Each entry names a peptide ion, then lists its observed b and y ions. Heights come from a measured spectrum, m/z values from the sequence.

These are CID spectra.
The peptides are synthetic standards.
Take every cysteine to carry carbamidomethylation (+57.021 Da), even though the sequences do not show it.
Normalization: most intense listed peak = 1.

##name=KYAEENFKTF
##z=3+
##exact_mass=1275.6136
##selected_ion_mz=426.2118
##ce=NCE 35
peak_mz  int  Annotation
166.086  0.70  y1
246.626  0.08  b4++
267.134  0.22  y2
271.652  0.28  y4++
292.166  0.14  b2
311.148  0.36  b5++
328.674  0.78  y5++
363.203  0.26  b3
368.169  0.46  b6++
393.195  0.28  y6++
395.229  0.78  y3
441.703  0.30  b7++
457.716  0.04  y7++
492.245  0.56  b4
493.235  0.24  y8++
505.751  0.16  b8++
542.297  1.00  y4
556.275  0.56  b9++
574.767  0.06  y9++
621.288  0.40  b5
656.340  0.44  y5
735.331  0.14  b6
//

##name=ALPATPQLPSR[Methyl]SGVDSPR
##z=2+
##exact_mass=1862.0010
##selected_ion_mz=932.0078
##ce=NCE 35
peak_mz  int  Annotation
272.172  0.01  y2
359.204  0.52  y3
454.266  0.02  b5
474.231  0.01  y4
592.823  0.01  y11++
630.321  0.03  y6
705.378  0.08  y13++
717.353  0.05  y7
755.902  0.03  y14++
791.421  0.01  y15++
792.461  0.03  b8
796.426  0.01  b16++
839.947  0.17  y16++
844.952  0.01  b17++
887.469  0.03  y8
889.514  0.02  b9
896.489  0.04  y17++
1071.554  0.02  y10
1146.663  0.03  b11
1233.695  0.01  b12
1389.785  0.01  b14
1409.750  0.01  y13
1504.812  1.00  b15
1591.844  0.03  b16
//

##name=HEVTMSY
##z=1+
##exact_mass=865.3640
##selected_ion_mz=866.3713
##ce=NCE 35
peak_mz  int  Annotation
267.109  0.20  b2
269.113  0.03  y2
366.177  0.29  b3
400.154  0.04  y3
467.225  0.22  b4
501.201  0.03  y4
598.265  0.86  b5
600.270  0.12  y5
685.297  1.00  b6
729.312  0.04  y6
//

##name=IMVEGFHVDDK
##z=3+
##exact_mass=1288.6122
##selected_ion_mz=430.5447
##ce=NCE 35
peak_mz  int  Annotation
245.132  0.11  b2
262.140  0.07  y2
409.196  0.03  y7++
473.717  0.06  y8++
514.747  0.05  b9++
523.251  1.00  y9++
588.771  0.27  y10++
817.384  0.01  y7
//

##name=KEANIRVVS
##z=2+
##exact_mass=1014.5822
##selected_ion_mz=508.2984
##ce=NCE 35
peak_mz  int  Annotation
205.118  0.03  y2
222.116  0.03  b4++
258.145  0.03  b2
329.182  0.02  b3
356.709  0.05  b6++
406.243  0.16  b7++
443.225  0.02  b4
444.251  0.03  y8++
455.777  1.00  b8++
460.288  0.14  y4
556.309  0.02  b5
573.372  0.09  y5
687.415  0.16  y6
712.410  0.05  b6
758.452  0.66  y7
811.478  0.03  b7
887.495  0.72  y8
910.547  0.03  b8
//

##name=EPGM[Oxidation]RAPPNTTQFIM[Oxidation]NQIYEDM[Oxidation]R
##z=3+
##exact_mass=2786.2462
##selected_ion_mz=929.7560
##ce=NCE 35
peak_mz  int  Annotation
322.154  0.16  y2
378.179  0.01  b7++
421.689  0.01  y6++
426.705  0.02  b8++
431.159  0.02  b4
437.181  0.20  y3
483.727  0.03  b9++
485.719  0.02  y7++
542.740  0.01  y8++
566.224  0.44  y4
584.774  0.04  b11++
587.261  0.02  b5
616.258  0.06  y9++
648.804  0.02  b12++
658.298  0.07  b6
672.800  0.08  y10++
722.338  0.14  b13++
729.287  1.00  y5
746.334  0.17  y11++
755.350  0.06  b7
778.880  0.18  b14++
810.363  0.11  y12++
842.371  0.36  y6
852.403  0.18  b8
860.887  0.06  y13++
909.419  0.30  b16++
911.411  0.41  y14++
966.446  0.01  b9
968.432  0.01  y15++
970.430  0.14  y7
973.448  0.08  b17++
1016.959  0.07  y16++
1029.990  0.19  b18++
1065.485  0.45  y17++
1067.494  0.08  b10
1084.473  0.33  y8
1101.004  0.04  y18++
1111.522  0.15  b19++
1168.542  0.12  b11
1176.043  0.06  b20++
1179.054  0.03  y19++
1231.508  0.39  y9
1233.557  0.27  b21++
1252.572  0.03  y20++
1281.083  0.07  y21++
1296.600  0.05  b12
1307.075  0.06  b22++
1329.609  0.02  y22++
1344.592  0.18  y10
1443.669  0.03  b13
1491.661  0.08  y11
1619.719  0.02  y12
1703.788  0.02  b15
//

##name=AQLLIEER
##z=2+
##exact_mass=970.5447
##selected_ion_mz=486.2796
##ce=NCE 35
peak_mz  int  Annotation
175.119  0.02  y1
200.103  0.44  b2
304.162  0.09  y2
313.187  0.40  b3
386.732  0.03  y6++
426.271  0.27  b4
433.204  0.29  y3
450.761  0.06  y7++
539.355  0.19  b5
546.288  0.49  y4
659.372  0.68  y5
668.398  0.07  b6
772.456  1.00  y6
797.440  0.03  b7
//

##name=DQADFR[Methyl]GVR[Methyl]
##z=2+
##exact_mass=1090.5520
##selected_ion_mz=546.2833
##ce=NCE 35
peak_mz  int  Annotation
189.135  0.05  y1
244.093  0.02  b2
331.708  0.61  y5++
345.224  0.05  y3
389.222  0.03  y6++
424.741  0.02  y7++
430.157  0.01  b4
452.220  0.01  b8++
488.770  1.00  y8++
515.341  0.02  y4
662.410  0.02  y5
747.342  0.02  b6
903.432  0.06  b8
//

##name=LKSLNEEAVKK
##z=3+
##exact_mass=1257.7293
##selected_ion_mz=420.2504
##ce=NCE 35
peak_mz  int  Annotation
147.113  0.02  y1
223.160  0.02  y4++
242.186  0.05  b2
275.208  0.02  y2
278.676  0.05  b5++
287.682  0.02  y5++
329.218  0.02  b3
343.198  0.03  b6++
352.203  0.01  y6++
374.276  0.06  y3
407.719  0.03  b7++
409.224  0.03  y7++
442.302  0.01  b4
443.237  0.01  b8++
445.313  0.11  y4
465.766  0.05  y8++
492.772  0.02  b9++
509.282  1.00  y9++
556.345  0.05  b5
556.819  0.05  b10++
573.330  0.24  y10++
574.356  0.08  y5
685.388  0.03  b6
703.398  0.02  y6
817.441  0.02  y7
//